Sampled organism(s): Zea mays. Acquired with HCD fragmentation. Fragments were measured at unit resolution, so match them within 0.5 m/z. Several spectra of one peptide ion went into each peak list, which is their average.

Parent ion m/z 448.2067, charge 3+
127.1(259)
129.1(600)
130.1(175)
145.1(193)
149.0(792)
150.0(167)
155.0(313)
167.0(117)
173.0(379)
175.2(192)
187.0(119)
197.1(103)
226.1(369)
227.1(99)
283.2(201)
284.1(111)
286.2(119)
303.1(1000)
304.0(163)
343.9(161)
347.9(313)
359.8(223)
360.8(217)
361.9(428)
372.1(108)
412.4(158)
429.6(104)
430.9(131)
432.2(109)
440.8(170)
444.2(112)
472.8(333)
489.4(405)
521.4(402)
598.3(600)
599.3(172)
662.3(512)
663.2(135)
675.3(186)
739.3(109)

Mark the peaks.
175.2 is y1, 303.1 is y2, 283.2 is y4^2, 662.3 is y5, 444.2 is y7^2, 472.8 is y8^2, 521.4 is y9^2, 347.9 is y9^3, 173.0 is b2, 286.2 is y2-NH3, 155.0 is b2-H2O, 145.1 is a2, 663.2 is y5 M+1

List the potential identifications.
DGEPGPKPM[+15.9949]DQR (0.99)